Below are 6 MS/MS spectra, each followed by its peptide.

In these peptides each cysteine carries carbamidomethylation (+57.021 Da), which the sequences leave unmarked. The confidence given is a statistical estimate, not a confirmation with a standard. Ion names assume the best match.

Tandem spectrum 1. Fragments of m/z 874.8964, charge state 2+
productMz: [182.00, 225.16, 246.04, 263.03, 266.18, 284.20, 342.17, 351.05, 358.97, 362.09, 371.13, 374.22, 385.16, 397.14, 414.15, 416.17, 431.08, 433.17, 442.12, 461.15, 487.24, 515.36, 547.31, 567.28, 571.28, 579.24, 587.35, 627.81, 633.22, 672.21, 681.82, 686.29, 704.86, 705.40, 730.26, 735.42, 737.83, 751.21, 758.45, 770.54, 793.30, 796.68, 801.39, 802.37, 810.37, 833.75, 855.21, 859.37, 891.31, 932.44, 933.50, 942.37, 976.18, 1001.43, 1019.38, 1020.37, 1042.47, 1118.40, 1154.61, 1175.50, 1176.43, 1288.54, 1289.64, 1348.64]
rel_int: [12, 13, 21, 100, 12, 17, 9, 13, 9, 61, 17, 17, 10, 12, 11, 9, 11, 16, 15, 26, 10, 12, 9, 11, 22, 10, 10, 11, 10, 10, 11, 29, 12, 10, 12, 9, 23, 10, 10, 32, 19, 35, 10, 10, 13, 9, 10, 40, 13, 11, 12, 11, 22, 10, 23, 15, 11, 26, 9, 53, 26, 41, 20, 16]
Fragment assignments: 263.03 [b2+], 362.09 [b3+], 1175.50 [y11+], 1288.54 [y12+], 686.29 [y6+], 461.15 [b4+], 1118.40 [y10+], 1176.43 [y11+ isotope], 1019.38 [y9+], 571.28 [y5+], 1289.64 [y12+ isotope], 371.13 [y3+], 284.20 [y2+], 433.17 [a4+], 1020.37 [y9+ isotope], 442.12 [y4+], 266.18 [y2-H2O+], 730.26 [b7+], 932.44 [y8+], 801.39 [y7+]
Rank 1: DM[Oxidation]VVLGVSMDDEASHK (99%)
Modified residues: oxidation on M2

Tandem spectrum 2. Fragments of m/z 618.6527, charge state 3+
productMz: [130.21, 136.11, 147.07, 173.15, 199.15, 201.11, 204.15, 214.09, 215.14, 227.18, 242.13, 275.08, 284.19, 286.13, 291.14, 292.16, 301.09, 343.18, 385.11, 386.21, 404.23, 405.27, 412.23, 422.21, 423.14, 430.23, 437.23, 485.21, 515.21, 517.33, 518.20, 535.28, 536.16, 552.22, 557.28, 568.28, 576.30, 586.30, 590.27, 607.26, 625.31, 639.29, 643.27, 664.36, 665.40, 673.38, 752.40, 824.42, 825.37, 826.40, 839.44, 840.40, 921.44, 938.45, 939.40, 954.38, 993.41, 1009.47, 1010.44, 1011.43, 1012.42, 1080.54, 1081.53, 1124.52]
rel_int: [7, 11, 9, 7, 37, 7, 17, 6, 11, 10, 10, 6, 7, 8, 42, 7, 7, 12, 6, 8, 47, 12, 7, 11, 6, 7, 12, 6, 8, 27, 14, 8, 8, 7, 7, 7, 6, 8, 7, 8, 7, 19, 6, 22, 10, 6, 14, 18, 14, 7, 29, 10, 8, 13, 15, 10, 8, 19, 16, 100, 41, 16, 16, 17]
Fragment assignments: 404.23 [y4+], 291.14 [y3+], 517.33 [y5+], 664.36 [y6+], 1009.47 [y9+], 824.42 [y7+], 204.15 [y2+], 1080.54 [y10+], 938.45 [y8+], 405.27 [y4+ isotope], 343.18 [b4+], 242.13 [b3+], 665.40 [y6+ isotope], 147.07 [y1+], 386.21 [y4-H2O+], 921.44 [y8-NH3+], 430.23 [b5+], 412.23 [b5-H2O+], 643.27 [b8-H2O+], 214.09 [a3+]
Rank 1: GAITSGSSLAANCFIISGK (99%)
Modified residues: only the fixed ones

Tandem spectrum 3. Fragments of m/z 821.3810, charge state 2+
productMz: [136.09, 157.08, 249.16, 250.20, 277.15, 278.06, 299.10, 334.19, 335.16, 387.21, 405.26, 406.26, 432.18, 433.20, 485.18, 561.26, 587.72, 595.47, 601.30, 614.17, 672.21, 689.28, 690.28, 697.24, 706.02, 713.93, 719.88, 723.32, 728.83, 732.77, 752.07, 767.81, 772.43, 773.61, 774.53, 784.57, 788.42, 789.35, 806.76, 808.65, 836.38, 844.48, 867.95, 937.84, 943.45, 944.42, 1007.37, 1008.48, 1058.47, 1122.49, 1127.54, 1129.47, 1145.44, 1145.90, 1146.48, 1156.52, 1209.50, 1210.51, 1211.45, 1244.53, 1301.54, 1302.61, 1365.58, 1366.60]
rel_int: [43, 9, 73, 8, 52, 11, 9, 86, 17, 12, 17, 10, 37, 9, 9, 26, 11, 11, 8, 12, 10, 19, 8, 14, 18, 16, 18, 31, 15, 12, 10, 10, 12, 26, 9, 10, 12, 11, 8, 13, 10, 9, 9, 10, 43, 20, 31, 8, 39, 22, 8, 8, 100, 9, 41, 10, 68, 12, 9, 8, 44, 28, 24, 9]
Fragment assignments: 334.19 [b3+], 249.16 [a2+], 1209.50 [y11+], 277.15 [b2+], 432.18 [y4+], 1007.37 [y9+], 561.26 [y5+], 1365.58 [y13+], 1122.49 [y10+], 689.28 [y6+], 405.26 [a4+], 788.42 [b8-H2O+], 1210.51 [b11+], 836.38 [y7+], 672.21 [y6-NH3+], 433.20 [b4+], 157.08 [y1-H2O+], 1366.60 [y13+ isotope], 1211.45 [b11+ isotope], 1008.48 [y9+ isotope], 690.28 [y6+ isotope]
Rank 1: YLGVSDGNM[Oxidation]QEGSLR (99%)
Modified residues: oxidation on M9

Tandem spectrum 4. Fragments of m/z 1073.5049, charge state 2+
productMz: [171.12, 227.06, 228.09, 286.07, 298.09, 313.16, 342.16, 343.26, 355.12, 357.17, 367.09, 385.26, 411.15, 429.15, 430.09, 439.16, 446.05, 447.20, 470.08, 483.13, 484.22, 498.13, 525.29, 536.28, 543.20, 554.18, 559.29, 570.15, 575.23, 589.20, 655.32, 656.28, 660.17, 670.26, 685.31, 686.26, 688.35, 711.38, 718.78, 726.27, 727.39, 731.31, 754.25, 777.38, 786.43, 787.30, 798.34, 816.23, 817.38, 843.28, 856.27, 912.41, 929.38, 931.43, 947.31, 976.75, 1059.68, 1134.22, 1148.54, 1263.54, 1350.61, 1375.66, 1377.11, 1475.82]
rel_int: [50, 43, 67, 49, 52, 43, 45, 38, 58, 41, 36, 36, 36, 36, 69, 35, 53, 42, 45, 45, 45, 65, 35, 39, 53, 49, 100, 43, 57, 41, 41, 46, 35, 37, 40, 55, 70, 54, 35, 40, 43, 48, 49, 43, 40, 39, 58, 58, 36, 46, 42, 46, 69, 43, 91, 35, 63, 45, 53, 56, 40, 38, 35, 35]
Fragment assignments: 688.35 [y6+], 430.09 [b4+], 543.20 [b5+], 298.09 [b3-H2O+], 754.25 [b7-NH3+], 1375.66 [y12+], 525.29 [b5-H2O+]
Rank 1: GEENLEVLSNEDEKLLEGE (90%)
Modified residues: none

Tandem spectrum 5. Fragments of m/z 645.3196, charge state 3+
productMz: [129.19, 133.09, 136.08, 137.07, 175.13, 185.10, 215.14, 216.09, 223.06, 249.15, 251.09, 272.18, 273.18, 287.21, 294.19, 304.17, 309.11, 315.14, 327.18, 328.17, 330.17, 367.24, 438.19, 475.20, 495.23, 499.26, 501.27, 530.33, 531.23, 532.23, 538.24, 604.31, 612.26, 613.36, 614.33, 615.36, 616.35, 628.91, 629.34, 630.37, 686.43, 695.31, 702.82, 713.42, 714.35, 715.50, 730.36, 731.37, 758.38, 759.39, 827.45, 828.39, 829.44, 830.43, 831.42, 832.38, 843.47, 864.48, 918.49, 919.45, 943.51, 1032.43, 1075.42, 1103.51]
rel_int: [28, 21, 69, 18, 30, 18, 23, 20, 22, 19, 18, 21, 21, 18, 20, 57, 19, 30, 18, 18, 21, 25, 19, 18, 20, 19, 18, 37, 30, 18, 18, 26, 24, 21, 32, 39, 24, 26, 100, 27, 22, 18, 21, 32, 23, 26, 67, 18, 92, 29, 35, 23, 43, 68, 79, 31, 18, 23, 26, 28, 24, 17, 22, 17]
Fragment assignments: 629.34 [y5+], 758.38 [b13++ or b6+], 831.42 [y7+], 136.08 [imm(Y)], 730.36 [y6+], 304.17 [y2+], 530.33 [b4+], 832.38 [y7+ isotope], 315.14 [y5++], 175.13 [y1+], 129.19 [a1+], 630.37 [y5+ isotope], 918.49 [b7+], 367.24 [b3+], 612.26 [y5-NH3+], 702.82 [y12++], 731.37 [y6+ isotope], 532.23 [y4+], 1032.43 [b8+], 1103.51 [b9+]
Rank 1: RPIYLDCNATTPLDER (99%)
Modified residues: only the fixed ones

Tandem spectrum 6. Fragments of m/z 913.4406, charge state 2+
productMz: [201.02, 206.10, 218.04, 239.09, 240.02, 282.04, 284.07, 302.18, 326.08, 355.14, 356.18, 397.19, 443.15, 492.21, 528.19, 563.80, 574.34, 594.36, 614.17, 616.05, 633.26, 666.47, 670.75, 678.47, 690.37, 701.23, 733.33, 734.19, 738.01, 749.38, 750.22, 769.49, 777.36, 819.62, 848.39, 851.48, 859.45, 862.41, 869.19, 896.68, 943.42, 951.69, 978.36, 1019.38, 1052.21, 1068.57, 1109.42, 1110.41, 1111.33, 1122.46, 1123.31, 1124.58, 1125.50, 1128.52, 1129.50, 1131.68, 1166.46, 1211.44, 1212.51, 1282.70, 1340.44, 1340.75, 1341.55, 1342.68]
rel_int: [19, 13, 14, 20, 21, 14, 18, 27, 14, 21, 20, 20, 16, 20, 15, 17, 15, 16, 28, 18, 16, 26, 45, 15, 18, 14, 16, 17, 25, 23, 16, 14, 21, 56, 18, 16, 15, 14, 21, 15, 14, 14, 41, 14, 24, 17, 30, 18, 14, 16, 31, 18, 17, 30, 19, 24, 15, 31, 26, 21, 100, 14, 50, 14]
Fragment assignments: 1340.44 [y11+], 670.75 [y11++], 1128.52 [y9+], 749.38 [y6+], 492.21 [y4+], 397.19 [b4-H2O+], 201.02 [b2+], 1129.50 [y9+ isotope], 862.41 [y7+]
Rank 1: ISLTAPDEHIQEGMER (90%)
Modified residues: none

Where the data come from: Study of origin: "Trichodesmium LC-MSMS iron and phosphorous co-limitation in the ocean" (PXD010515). Sample source (organism): Trichodesmium erythraeum IMS101. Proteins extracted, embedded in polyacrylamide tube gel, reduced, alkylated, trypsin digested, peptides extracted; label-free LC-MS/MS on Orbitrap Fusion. Sample conditions: strain: IMS101. Digestion enzyme: trypsin. Note that the instrument was Orbitrap Fusion. Fragment m/z values are accurate only to about 0.5.